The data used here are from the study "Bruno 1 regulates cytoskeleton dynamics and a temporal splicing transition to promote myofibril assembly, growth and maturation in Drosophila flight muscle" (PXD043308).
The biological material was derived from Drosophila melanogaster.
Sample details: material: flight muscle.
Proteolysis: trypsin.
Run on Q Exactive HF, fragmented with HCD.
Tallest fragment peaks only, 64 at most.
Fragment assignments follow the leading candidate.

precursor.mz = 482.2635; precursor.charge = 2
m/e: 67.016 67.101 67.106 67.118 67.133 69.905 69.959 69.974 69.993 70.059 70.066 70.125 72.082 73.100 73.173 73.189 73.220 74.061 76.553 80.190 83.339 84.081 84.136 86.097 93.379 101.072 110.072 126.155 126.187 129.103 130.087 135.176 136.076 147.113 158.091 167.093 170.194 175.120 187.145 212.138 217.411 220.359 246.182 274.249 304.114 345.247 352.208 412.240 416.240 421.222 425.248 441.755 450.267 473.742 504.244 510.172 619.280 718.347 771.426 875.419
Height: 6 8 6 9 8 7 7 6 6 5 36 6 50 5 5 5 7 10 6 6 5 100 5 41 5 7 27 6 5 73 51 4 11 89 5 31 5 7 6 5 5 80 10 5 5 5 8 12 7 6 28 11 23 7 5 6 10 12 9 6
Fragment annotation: 84.081 (Imm-K-NH3); 147.113 (y1+); 129.103 (y1-H2O+); 130.087 (y1-NH3+); 72.082 (Imm-V); 450.267 (p-CH4SO++); 718.347 (b6+); 619.280 (b5+); 246.182 (y2+); 771.426 (y7-CH4SO+); 473.742 (p-NH3++); 504.244 (b4+); 212.138 (b2-CH4SO+); 345.247 (y3+)
Likeliest peptide: KM[Oxidation]EVDVVK
Match confidence: 99%
Modified residues: oxidation on M2
Formula: C41H74N10O14S
Theoretical neutral mass: 962.5107 Da
Share of listed intensity explained: 47%
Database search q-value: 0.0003
From protein: Ubiquitin carboxyl-terminal hydrolase (Usp14, Q9VKZ8)
Protein positions: 368-375
Taxon: Drosophila melanogaster
Precursor neutral mass: 962.512 Da